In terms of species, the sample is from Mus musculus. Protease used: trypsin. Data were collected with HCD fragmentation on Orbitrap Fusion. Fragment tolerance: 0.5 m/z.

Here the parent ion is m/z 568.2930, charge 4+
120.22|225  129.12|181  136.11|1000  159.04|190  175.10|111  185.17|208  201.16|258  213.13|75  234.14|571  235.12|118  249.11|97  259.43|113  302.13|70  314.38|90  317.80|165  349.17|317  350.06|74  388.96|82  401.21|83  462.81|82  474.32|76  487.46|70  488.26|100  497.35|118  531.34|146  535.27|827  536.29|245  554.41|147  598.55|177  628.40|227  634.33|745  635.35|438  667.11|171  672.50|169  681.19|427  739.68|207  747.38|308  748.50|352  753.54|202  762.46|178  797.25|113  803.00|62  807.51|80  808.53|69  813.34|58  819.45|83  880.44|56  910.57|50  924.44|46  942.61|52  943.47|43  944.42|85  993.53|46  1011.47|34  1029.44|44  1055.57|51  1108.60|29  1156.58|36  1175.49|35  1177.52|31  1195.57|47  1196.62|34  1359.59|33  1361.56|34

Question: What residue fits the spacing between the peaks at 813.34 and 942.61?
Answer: The gap equals 129.27 and corresponds to glutamate (E), which has a residue mass of 129.04.

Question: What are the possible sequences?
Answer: ETFHGLKELAFSYLVWDSK, 99%

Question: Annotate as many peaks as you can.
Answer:
- 120.22: imm F
- 129.12: y(1)-H2O
- 136.11: imm Y
- 159.04: imm W
- 175.10: y(3)^2+
- 213.13: b(2)-H2O
- 234.14: y(2)
- 317.80: y(5)^2+
- 349.17: y(3)
- 350.06: y(3) isotope
- 535.27: y(4)
- 536.29: y(4) isotope
- 628.40: b(11)-H2O^2+
- 634.33: y(5)
- 681.19: b(12)^2+
- 747.38: y(6)
- 753.54: b(13)-H2O^2+
- 762.46: b(13)^2+
- 813.34: b(7)
- 910.57: y(7)
- 924.44: b(8)-H2O
- 942.61: b(8)
- 1011.47: y(17)-H2O^2+
- 1055.57: b(9)
- 1108.60: b(10)-H2O

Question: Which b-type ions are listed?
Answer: b7, b8, b9, b12 and b13.

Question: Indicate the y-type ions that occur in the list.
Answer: y2, y3, y4, y5, y6 and y7.

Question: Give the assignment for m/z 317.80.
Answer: The ion observed at m/z 317.80 is y(5)^2+. It represents the last 5 residues (VWDSK), charge 2+.